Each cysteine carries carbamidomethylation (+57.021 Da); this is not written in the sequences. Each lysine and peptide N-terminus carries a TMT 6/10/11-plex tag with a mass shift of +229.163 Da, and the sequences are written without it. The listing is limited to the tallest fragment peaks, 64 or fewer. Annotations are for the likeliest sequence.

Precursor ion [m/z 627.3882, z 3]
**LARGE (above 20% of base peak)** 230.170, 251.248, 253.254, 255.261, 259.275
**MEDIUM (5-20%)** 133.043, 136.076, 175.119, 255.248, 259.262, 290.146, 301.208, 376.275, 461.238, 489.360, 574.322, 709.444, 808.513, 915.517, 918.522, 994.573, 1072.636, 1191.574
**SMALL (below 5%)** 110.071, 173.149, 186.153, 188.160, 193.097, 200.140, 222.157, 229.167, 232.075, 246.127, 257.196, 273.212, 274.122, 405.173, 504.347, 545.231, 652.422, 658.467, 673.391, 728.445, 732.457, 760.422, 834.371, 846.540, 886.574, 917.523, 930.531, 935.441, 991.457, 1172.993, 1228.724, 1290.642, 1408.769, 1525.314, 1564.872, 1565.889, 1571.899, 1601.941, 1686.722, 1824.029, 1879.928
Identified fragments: 230.170 intact tag, 1072.636 b6, 136.076 Imm-Y, 709.444 y4, 376.275 y1, 808.513 y5, 489.360 y2, 301.208 b1, 994.573 y7, 886.574 b4, 652.422 y3, 273.212 a1, 658.467 b2, 1228.724 b8
Peptide call: AKLDADVGYLK (99%)
Mods: only the fixed ones | Monoisotopic mass: 1879.1387 Da | Mass error: +2.1 ppm | Cleavages seen: 8 of 10 | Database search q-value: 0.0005 | Residues whose order the peaks leave open: L3-D4, A5-D6
Probably co-isolated: ACLVSLGYNIRDDR [z=3] - 175.119 y1, 290.146 y2, 405.173 y3, 461.238 b2, 574.322 b3, 673.391 b4, 760.422 b5, 930.531 b7

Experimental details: The material is from Mytilus galloprovincialis. Sample details: run type: fraction series; material: hemocytes; tmt mix: 5 control and 5 Vibrio splendidus infected pools; fraction: high pH fraction 6. Proteolysis: trypsin. Recorded on LTQ Orbitrap Elite.